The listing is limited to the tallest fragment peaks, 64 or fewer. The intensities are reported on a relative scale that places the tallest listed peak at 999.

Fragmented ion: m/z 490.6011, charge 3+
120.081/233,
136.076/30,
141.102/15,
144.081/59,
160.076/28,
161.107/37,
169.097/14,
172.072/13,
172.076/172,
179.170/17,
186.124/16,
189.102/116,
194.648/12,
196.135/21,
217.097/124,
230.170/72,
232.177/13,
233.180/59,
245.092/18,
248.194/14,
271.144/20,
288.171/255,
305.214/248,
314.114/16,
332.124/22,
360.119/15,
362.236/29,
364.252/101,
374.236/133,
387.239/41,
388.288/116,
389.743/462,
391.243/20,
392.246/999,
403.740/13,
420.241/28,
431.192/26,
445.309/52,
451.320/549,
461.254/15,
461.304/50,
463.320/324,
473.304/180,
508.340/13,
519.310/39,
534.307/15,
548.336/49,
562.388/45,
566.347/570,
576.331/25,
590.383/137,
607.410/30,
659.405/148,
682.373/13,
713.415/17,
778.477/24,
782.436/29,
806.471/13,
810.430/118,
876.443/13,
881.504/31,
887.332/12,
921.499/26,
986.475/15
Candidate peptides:
1. (+304.21)-SVVS(+79.97)FDK(+304.21) (prob. 0.99)
Elemental formula: C51[13C]14H107N10[15N]4O21P
Monoisotopic mass: 1468.7824 Da
Precursor mass error: -0.6 ppm
Bond coverage: 5 of 6
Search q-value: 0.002
Taxon: Homo sapiens
Order not shown by the fragments: none
Peak identities: 451.320 = y1; 566.347 = y2; 713.415 = y3; 392.246 = b1; 590.383 = b3; 548.336 = y2-H2O; 782.436 = y4-H3PO4; 881.504 = y5-H3PO4; 473.304 = b2-H2O; 659.405 = b4-H3PO4; 806.471 = b5-H3PO4; 921.499 = b6-H3PO4; 364.252 = a1; 463.320 = a2; 562.388 = a3; 120.081 = Imm-F; 305.214 = whole tag

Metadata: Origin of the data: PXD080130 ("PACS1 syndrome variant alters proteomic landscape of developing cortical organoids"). The sample originates from Homo sapiens. Recorded for this sample: material: cortical organoids. The digesting enzyme was trypsin. Peptides were fragmented with HCD and the spectra were recorded on Orbitrap Fusion Lumos.